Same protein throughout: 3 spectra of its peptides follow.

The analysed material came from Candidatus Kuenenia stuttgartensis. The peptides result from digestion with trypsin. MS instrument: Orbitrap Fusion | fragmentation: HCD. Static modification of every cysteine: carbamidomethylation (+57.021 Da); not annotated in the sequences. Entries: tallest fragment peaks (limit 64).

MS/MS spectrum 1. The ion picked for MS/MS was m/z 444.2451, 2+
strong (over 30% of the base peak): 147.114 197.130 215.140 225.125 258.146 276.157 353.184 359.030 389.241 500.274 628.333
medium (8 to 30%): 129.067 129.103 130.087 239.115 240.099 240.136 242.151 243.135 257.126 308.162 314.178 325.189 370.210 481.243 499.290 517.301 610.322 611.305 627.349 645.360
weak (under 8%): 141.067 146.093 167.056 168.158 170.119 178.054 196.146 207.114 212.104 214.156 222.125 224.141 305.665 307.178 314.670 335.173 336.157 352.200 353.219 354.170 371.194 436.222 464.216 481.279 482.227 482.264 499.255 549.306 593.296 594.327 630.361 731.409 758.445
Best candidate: ELQQIEK (very strong, 99%)
Ions assigned: 129.103 is y1-H2O+; 130.087 is y1-NH3+; 147.114 is y1+; 214.156 is internal LQ-CO; 215.140 is a2+; 225.125 is b2-H2O+; 242.151 is internal LQ; 243.135 is b2+; 257.126 is internal QQ; 258.146 is y2-H2O+; 276.157 is y2+; 314.178 is y5-H2O++; 314.670 is y5-NH3++; 353.184 is b3-H2O+; 354.170 is b3-NH3+; 370.210 is internal LQQ; 371.194 is b3+; 389.241 is y3+; 481.243 is b4-H2O+; 482.227 is b4-NH3+; 499.255 is b4+; 499.290 is y4-H2O+; 500.274 is y4-NH3+; 517.301 is y4+; 594.327 is b5-H2O+; 627.349 is y5-H2O+; 628.333 is y5-NH3+; 645.360 is y5+; 758.445 is y6+

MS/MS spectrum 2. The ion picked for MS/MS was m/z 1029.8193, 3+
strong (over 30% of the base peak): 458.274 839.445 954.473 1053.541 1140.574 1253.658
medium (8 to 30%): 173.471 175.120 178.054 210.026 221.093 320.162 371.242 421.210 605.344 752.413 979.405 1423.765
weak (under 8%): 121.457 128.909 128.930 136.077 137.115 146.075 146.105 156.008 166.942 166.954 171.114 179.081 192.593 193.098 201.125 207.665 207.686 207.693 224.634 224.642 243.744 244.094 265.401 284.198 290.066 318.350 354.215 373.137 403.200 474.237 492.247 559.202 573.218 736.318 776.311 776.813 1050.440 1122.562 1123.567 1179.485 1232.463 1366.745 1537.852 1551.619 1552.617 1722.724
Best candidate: GYVTADENEAEDQEIGLISVDSFFSPVR (very strong, 99%)
Ions assigned: 136.077 is imm. Y; 171.114 is internal IG; 175.120 is y1+; 193.098 is a2+; 201.125 is internal VT; 221.093 is b2+; 244.094 is internal EN; 284.198 is internal IGL; 320.162 is b3+; 354.215 is y3-NH3+; 371.242 is y3+; 373.137 is internal ENE; 403.200 is b4-H2O+; 421.210 is b4+; 458.274 is y4+; 474.237 is b5-H2O+; 492.247 is b5+; 605.344 is y5+; 736.318 is b7+; 752.413 is y6+; 839.445 is y7+; 954.473 is y8+; 979.405 is b9+; 1050.440 is b10+; 1053.541 is y9+; 1122.562 is y10-H2O+; 1123.567 is y10-H2O+ iso1; 1140.574 is y10+; 1179.485 is b11+; 1253.658 is y11+; 1366.745 is y12+; 1423.765 is y13+; 1551.619 is b14+; 1552.617 is b14+ iso1

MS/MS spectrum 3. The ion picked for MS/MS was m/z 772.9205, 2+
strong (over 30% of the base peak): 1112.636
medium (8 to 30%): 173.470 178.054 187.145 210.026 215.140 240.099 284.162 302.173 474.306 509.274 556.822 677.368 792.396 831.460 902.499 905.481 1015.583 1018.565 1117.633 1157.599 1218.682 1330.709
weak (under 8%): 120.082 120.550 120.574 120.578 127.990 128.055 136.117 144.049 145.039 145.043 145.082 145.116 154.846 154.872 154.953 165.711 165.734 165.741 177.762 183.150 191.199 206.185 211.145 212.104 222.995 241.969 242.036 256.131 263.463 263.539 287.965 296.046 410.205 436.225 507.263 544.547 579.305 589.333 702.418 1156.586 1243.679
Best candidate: TLSMPIAELDLSVR (very strong, 99%)
Ions assigned: 183.150 is internal PI-CO; 187.145 is a2+; 211.145 is internal PI; 215.140 is b2+; 284.162 is b3-H2O+; 302.173 is b3+; 474.306 is y4+; 556.822 is y10++; 589.333 is y5+; 702.418 is y6+; 831.460 is y7+; 902.499 is y8+; 1015.583 is y9+; 1112.636 is y10+; 1243.679 is y11+; 1330.709 is y12+
Likely co-fragmented peptide: TGPATVIIDGIATGMK [z=2] - 256.131 is b3+; 436.225 is y4+; 507.263 is y5+; 677.368 is y7+; 792.396 is y8+; 905.481 is y9+; 1018.565 is y10+; 1117.633 is y11+; 1218.682 is y12+

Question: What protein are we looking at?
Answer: DNA-directed RNA polymerase subunit alpha (rpoA, Q1Q168, Kuenenia stuttgartiensis).

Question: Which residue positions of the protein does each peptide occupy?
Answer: GYVTADENEAEDQEIGLISVDSFFSPVR (152-179), ELQQIEK (238-244), TLSMPIAELDLSVR (262-275).

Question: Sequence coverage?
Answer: The sequence coverage is 49 of 338 residues, equal to 14%.